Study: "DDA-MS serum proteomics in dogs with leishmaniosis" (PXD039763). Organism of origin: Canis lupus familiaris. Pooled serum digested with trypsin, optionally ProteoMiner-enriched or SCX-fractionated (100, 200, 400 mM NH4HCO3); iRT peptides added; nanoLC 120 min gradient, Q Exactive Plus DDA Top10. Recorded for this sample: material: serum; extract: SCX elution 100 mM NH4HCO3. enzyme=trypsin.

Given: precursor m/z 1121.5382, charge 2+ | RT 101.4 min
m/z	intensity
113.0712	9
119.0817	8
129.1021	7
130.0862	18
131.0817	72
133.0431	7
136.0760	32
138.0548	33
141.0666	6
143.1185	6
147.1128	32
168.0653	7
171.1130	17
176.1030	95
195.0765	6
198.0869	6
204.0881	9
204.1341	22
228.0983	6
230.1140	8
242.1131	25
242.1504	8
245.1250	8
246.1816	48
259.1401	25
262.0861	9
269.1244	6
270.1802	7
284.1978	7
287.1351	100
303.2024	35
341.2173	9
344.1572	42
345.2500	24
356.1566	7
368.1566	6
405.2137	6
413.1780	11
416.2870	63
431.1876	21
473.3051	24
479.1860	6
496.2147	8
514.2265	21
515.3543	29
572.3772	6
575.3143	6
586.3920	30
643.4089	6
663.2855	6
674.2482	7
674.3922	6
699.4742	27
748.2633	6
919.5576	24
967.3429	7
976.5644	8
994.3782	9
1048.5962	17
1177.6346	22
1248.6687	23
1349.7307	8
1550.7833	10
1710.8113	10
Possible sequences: {"[Carbamidomethyl]-TQGSTC[Carbamidomethyl]SNTAEEGYLAVAVVK": "75%"}
Observed mass: 2241.062 Da
Fragment assignments:
113.0712	9	?
119.0817	8	?
129.1021	7	y1-H2O
130.0862	18	y1-NH3
131.0817	72	a1
133.0431	7	imm. C(cam)
136.0760	32	imm. Y
138.0548	33	?
141.0666	6	?
143.1185	6	int AV-CO
147.1128	32	y1
168.0653	7	?
171.1130	17	int AV
176.1030	95	?
195.0765	6	?
198.0869	6	?
204.0881	9	?
204.1341	22	?
228.0983	6	?
230.1140	8	?
242.1131	25	?
242.1504	8	int AVA
245.1250	8	?
246.1816	48	y2
259.1401	25	a2
262.0861	9	int TC[Carbamidomethyl]
269.1244	6	b2-H2O
270.1802	7	int VAV
284.1978	7	int LAV
287.1351	100	b2
303.2024	35	?
341.2173	9	int AVAV
344.1572	42	b3
345.2500	24	y3
356.1566	7	?
368.1566	6	?
405.2137	6	int GYLA
413.1780	11	b4-H2O
416.2870	63	y4
431.1876	21	b4
473.3051	24	?
479.1860	6	?
496.2147	8	?
514.2265	21	b5-H2O
515.3543	29	y5
572.3772	6	?
575.3143	6	?
586.3920	30	y6
643.4089	6	?
663.2855	6	?
674.2482	7	b6-H2O
674.3922	6	?
699.4742	27	y7
748.2633	6	?
919.5576	24	y9
967.3429	7	?
976.5644	8	?
994.3782	9	b9
1048.5962	17	y10
1177.6346	22	y11
1248.6687	23	y12
1349.7307	8	y13
1550.7833	10	y15
1710.8113	10	y16